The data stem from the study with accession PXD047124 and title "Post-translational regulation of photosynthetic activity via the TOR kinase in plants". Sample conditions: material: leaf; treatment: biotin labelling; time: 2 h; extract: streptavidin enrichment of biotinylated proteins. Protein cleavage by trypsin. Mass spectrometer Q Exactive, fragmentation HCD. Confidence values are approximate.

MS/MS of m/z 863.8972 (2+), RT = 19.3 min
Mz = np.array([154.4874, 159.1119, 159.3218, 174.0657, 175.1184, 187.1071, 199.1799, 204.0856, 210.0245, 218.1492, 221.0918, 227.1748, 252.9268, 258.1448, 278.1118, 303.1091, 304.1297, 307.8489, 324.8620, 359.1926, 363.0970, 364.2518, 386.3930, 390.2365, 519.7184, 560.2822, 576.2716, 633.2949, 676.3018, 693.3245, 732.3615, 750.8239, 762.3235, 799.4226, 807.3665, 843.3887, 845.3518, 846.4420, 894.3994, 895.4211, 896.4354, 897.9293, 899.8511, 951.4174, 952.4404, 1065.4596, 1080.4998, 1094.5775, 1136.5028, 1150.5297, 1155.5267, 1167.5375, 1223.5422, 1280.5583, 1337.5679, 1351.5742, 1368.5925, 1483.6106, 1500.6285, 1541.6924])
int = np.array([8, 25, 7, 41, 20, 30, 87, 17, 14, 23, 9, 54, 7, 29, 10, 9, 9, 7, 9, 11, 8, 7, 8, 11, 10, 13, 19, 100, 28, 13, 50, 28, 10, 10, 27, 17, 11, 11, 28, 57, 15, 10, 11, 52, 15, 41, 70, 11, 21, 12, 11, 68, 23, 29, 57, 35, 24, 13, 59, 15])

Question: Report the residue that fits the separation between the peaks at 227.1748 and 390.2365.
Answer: The gap comes to 163.0617. The residue that fits is tyrosine (Y), residue mass 163.0633.

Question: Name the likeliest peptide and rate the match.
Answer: IIYGGSANGSNC[+57.0215]SDLAK, 0.90

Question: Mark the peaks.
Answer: 218.1492 (y(2)); 693.3245 (y(6)); 807.3665 (y(7)); 894.3994 (y(8)); 951.4174 (y(9)); 1065.4596 (y(10)); 1136.5028 (y(11)); 1223.5422 (y(12)); 1280.5583 (y(13)); 1337.5679 (y(14)); 1500.6285 (y(15)); 750.8239 (y(15)²⁺); 227.1748 (b(2)); 390.2365 (b(3)); 676.3018 (y(6)-NH3); 1483.6106 (y(15)-NH3); 199.1799 (a(2)); 221.0918 (internal YG); 278.1118 (internal YGG); 363.0970 (internal C[+57.0215]SD)